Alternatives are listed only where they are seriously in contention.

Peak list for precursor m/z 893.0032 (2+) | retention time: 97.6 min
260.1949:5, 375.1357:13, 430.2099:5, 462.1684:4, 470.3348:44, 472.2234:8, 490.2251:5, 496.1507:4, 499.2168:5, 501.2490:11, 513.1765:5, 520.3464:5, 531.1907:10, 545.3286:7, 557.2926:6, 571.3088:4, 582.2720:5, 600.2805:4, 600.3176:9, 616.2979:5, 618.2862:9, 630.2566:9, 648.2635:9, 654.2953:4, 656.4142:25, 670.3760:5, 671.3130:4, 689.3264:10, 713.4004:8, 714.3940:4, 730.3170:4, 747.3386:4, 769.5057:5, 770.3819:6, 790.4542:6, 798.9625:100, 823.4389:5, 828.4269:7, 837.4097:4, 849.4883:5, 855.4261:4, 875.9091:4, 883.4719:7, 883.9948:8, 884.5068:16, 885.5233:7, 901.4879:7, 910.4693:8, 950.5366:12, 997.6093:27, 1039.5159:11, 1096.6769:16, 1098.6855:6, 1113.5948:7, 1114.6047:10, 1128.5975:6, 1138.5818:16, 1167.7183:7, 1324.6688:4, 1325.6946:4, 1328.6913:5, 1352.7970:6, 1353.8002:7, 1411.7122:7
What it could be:
#1 STPFGQAVLDLWPLLK (prob. 0.99)
PTMs: none | Calculated mass: 1783.9873 Da | Bonds covered: 12 of 15 | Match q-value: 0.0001 | Order taken from the database: P3-F4, P13-L14, L15-K16
What each peak is: y14++ 798.9625 | y4 470.3348 | y8 997.6093 | y5 656.4142 | y9 1096.6769 | int. PFGQA 501.2490 | b7 689.3264 | int. PFGQAV 600.3176 | b6 618.2862 | precursor-H2O++ 883.9948 | b5-H2O 472.2234 | b9 901.4879 | y12 isotope 1353.8002 | y10 1167.7183 | b9-H2O 883.4719 | y12 1352.7970 | y14-NH3++ 790.4542 | b8-H2O 770.3819 | int. PFGQ 430.2099 | b5 490.2251 | y15++ 849.4883 | y2 260.1949 | y6 769.5057 | b7-H2O 671.3130 | b6-H2O 600.2805
Likely interfering peptide: ILGATDVYGELMFLIK (2+), giving y4 520.3464 | b6 571.3088 | b7 670.3760 | y8 950.5366

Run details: The sample derives from Adineta vaga. Experimental condition: material: whole animal soluble protein extract. Proteins were proteolysed with trypsin. The measurements were made on timsTOF Pro.